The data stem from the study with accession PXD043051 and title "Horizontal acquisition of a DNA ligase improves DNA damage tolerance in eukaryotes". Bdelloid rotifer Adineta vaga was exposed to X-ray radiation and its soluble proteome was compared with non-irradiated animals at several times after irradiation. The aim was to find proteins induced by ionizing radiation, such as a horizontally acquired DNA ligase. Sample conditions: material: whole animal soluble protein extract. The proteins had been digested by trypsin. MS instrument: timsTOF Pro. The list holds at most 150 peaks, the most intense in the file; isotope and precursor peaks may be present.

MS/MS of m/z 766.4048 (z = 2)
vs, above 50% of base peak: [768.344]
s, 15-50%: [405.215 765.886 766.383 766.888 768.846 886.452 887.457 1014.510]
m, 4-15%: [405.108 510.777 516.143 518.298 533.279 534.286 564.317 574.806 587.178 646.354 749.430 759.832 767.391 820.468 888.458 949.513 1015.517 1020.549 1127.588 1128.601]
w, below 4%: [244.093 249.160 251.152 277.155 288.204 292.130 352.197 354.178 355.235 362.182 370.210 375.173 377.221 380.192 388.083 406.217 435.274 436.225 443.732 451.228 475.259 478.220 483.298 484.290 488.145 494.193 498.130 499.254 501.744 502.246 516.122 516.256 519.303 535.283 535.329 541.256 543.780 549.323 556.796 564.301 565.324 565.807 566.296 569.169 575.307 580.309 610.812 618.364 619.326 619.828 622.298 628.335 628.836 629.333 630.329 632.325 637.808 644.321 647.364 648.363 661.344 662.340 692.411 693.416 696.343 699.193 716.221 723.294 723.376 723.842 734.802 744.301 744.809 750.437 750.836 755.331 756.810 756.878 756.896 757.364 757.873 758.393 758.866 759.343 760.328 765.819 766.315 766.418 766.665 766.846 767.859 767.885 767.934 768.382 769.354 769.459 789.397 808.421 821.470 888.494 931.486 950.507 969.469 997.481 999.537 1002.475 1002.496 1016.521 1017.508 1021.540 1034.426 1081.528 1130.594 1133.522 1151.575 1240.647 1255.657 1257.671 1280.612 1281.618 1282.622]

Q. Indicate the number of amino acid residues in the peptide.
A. Residues: 12.

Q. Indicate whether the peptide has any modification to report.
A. Negative.

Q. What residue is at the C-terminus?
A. Arginine, i.e. R.

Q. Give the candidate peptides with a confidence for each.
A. LYQLQPQQPFNR - 99%

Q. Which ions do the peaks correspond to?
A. 249.160 is a2 | 277.155 is b2 | 354.178 is internal QPQ | 370.210 is internal QLQ | 377.221 is a3 | 405.215 is b3 | 406.217 is b3 13C | 436.225 is y3 | 443.732 is y7 2+ | 451.228 is internal PQQP | 499.254 is y8-NH3 2+ | 516.256 is y4-NH3 | 518.298 is b4 | 519.303 is b4 13C | 533.279 is y4 | 534.286 is y4 13C | 564.301 is y9 2+ | 618.364 is a5 | 619.828 is y10-NH3 2+ | 628.335 is y10 2+ | 628.836 is y10 2+ 13C | 629.333 is b5-NH3 | 644.321 is y5-NH3 | 646.354 is b5 | 661.344 is y5 | 789.397 is y6 | 886.452 is y7 | 887.457 is y7 13C | 888.458 is y7 13C2 | 997.481 is y8-NH3 | 999.537 is b8 | 1014.510 is y8 | 1015.517 is y8 13C | 1016.521 is y8 13C2 | 1127.588 is y9 | 1255.657 is y10

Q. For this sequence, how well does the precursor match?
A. That is an error of +0.5 ppm, since the calculated m/z is 766.4044.

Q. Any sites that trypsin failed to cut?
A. There are none.